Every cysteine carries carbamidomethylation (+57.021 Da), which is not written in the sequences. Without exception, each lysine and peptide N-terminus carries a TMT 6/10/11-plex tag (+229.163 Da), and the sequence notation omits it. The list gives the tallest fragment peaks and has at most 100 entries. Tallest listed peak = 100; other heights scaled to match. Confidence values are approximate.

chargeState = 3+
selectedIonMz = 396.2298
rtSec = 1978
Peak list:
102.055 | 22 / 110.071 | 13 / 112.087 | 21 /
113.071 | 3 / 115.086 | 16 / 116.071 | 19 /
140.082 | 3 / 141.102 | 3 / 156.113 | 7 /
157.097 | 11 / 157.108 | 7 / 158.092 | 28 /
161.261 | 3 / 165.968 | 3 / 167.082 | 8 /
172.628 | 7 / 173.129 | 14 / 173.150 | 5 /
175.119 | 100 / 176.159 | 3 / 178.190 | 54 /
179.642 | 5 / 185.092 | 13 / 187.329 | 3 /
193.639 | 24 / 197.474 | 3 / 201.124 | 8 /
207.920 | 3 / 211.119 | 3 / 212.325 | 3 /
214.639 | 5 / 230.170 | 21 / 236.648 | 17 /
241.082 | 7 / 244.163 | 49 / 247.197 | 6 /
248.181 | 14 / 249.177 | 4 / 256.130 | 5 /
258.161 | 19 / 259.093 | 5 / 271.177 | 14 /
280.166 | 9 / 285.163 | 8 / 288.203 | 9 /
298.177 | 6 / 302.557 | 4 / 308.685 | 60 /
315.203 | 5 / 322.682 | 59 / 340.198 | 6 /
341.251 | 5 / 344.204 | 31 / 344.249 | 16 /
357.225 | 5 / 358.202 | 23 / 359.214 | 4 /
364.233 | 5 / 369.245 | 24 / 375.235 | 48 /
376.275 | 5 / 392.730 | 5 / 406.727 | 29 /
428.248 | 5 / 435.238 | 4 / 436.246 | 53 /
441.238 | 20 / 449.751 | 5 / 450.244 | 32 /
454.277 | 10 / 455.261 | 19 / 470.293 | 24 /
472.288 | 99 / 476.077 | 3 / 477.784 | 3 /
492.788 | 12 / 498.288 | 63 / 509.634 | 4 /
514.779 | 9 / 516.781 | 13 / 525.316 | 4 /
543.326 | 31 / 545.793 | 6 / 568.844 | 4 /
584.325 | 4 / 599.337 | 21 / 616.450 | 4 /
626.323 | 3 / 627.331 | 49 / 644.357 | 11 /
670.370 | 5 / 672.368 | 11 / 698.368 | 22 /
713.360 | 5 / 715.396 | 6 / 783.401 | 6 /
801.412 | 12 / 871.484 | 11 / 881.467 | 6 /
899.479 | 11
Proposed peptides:
1. REEAPSLR (prob. 0.99)
Chemical formula: C47[13C]4H88N15[15N]O16
Backbone bonds with an ion: 7 of 7
From protein: Fibrinogen beta chain (FGB, P02675)
Position in protein: 53-60
Protein's organism: Homo sapiens
Measured neutral mass: 1185.668 Da
Order not fixed by the main ion series: none
Peaks accounted for:
102.055  imm(E)
112.087  imm(R-NH3)
157.097  int. PS-CO
157.108  y1-H2O
158.092  y1-NH3
167.082  int. PS-H2O
173.129  int. SL-CO
175.119  y1
185.092  int. PS
193.639  b1++
201.124  int. SL
230.170  tag ion
236.648  y4++
241.082  int. EE-H2O
256.130  int. APS
258.161  b2++
259.093  int. EE
271.177  y2-NH3
280.166  int. PSL-H2O
288.203  y2
298.177  int. PSL
322.682  b3++
357.225  y3-H2O
358.202  b4++
375.235  y3
406.727  b5++
441.238  b6-H2O++
450.244  b6++
454.277  y4-H2O
455.261  y4-NH3
472.288  y4
498.288  b2-NH3
525.316  y5-H2O
543.326  y5
627.331  b3-NH3
644.357  b3
672.368  y6
698.368  b4-NH3
715.396  b4
783.401  y7-H2O
801.412  y7
871.484  a6
881.467  b6-H2O
899.479  b6

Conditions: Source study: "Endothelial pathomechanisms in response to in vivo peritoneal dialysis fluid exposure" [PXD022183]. Species: Homo sapiens. Enzyme: trypsin. Acquisition: HCD on Q Exactive.